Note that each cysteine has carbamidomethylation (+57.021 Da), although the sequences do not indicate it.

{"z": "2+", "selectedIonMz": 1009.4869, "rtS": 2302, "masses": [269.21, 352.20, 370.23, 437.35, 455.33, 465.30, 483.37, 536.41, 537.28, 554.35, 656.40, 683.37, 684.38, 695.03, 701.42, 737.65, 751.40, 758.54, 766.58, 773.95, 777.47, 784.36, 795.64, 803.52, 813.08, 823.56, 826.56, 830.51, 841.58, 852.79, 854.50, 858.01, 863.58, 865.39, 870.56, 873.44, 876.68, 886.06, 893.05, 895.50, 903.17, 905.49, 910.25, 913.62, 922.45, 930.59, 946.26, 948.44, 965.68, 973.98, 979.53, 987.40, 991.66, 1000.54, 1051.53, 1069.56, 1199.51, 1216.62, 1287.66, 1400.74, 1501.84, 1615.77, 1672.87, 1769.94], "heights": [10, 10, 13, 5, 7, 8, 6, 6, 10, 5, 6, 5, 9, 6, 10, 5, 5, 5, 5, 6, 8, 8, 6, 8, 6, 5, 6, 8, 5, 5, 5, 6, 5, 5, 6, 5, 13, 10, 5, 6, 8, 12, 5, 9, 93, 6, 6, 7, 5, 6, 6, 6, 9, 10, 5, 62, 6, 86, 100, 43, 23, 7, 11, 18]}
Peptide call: FTPGNTLAFFPSYAEAER
Confidence in the match: very high, 99%
Next best: none
PTMs: none | Elemental formula: C94H132N22O28 | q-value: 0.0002 | Observed mass: 2016.959 Da
Annotation: y13(2+) (751.40), b8-H2O (784.36), y16-H2O(2+) (876.68), y8-NH3 (905.49), y8 (922.45), prec-H2O(2+) (1000.54), y9-H2O (1051.53), y9 (1069.56), y10-NH3 (1199.51), y10 (1216.62), y11 (1287.66), y12 (1400.74), y13 (1501.84), y15 (1672.87), y16 (1769.94)

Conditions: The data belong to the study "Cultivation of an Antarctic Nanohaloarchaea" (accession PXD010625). Sample conditions: run type: fraction series; organism: Candidatus Nanohaloarchaeum antarcticus with Halorubrum lacusprofundi (enrichment co-culture); material: cells (whole cell protein extract); extract: SDS-PAGE gel slice, in-gel trypsin digest; fraction: gel slice 95-175 kDa. The digest was prepared with trypsin. Instrument for these spectra: Orbitrap Fusion Lumos. The fragment scans are low resolution (about ±0.5 m/z).